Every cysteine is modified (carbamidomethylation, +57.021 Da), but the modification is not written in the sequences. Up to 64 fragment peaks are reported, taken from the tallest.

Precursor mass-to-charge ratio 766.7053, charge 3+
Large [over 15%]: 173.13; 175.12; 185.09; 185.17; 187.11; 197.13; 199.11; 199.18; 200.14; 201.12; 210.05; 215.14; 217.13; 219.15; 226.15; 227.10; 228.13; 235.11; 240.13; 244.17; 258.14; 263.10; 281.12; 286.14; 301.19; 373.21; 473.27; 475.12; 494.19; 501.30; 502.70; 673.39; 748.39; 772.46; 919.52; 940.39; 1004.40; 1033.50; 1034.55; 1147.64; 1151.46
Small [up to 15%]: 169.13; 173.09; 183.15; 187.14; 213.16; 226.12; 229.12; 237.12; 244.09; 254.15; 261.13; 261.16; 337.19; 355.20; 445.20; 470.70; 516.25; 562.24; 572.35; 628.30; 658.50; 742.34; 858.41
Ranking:
1. KPTADDNM(+15.99)DFLDFVTAKPEK [0.99]
Modified residues: oxidation on M8 | Molecular formula: C101H156N24O35S | Monoisotopic mass: 2297.0886 Da | Mass error: +2.4 ppm | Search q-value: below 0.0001 | From protein: Nucleolar protein 16 (CELE_F49E2.5, A0A4V0IKJ7) | Species: Caenorhabditis elegans
Fragment assignments: 373.21 y(3); 1034.55 y(9); 673.39 y(6); 1004.40 b(9); 772.46 y(7); 502.70 b(9) 2+; 235.11 internal DF-CO; 227.10 internal PE; 226.15 b(2); 200.14 internal AK; 258.14 y(2)-H2O; 201.12 internal VT; 501.30 y(4); 919.52 y(8); 1151.46 b(10); 199.11 internal PT; 301.19 internal TAK; 263.10 internal DF; 494.19 b(9)-NH3 2+; 173.13 internal VT-CO; 1147.64 y(10); 187.11 y(3) 2+; 261.16 internal FL; 742.34 b(7); 173.09 internal TA; 355.20 y(3)-H2O; 337.19 y(6) 2+; 572.35 y(5); 628.30 b(6); 229.12 internal LD

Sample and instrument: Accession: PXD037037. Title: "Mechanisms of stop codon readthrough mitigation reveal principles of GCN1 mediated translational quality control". The study covers Caenorhabditis elegans and Homo sapiens. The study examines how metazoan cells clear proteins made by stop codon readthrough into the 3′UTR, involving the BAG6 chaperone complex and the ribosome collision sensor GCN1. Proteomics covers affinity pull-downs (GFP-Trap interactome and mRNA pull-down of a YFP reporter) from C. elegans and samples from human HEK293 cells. Protease: trypsin. The peptide ions were fragmented by HCD; the mass spectrometer was Q Exactive HF.